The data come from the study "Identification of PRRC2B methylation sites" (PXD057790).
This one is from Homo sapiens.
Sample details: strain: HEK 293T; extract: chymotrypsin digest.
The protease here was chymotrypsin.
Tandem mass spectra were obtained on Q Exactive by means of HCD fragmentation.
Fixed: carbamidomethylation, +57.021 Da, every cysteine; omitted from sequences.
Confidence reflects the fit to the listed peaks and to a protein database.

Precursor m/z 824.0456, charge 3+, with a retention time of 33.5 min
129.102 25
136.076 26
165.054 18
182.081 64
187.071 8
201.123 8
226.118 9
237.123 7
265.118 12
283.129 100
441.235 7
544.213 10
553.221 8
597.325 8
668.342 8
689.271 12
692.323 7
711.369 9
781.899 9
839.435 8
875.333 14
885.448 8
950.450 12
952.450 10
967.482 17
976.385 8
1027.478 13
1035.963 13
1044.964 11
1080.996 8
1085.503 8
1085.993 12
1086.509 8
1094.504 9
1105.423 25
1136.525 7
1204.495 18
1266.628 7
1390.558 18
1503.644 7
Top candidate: DGKDGTDGETEVGEIQQNKSVTY
ID confidence: 99%
Mods: none | Chemical formula: C101H160N28O44 | Error: +0.3 ppm | Explained intensity: 77% | Bonds covered: 14 of 22 | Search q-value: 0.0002 | Source protein: Zinc finger CCHC domain-containing protein 8 (ZCCHC8, Q6NZY4) | Precursor neutral mass: 2469.115 Da | Residues the ladder does not order: D1-K3, D4-D7, G8-E9, G13-E14, K19-S20
What each peak is: 136.076 -> imm(Y), 182.081 -> y(1), 187.071 -> internal GE, 201.123 -> internal VT, 265.118 -> y(2)-H2O, 283.129 -> y(2), 544.213 -> b(11)-H2O^2, 553.221 -> b(11)^2, 597.325 -> y(5), 689.271 -> b(7), 711.369 -> y(6), 839.435 -> y(7), 875.333 -> b(9), 950.450 -> y(8)-NH3, 967.482 -> y(8), 976.385 -> b(10), 1035.963 -> b(20)-H2O^2, 1044.964 -> b(20)^2, 1085.503 -> y(20)^2, 1085.993 -> b(21)-NH3^2, 1094.504 -> b(21)^2, 1105.423 -> b(11), 1136.525 -> b(22)-NH3^2, 1204.495 -> b(12), 1266.628 -> y(11), 1390.558 -> b(14), 1503.644 -> b(15)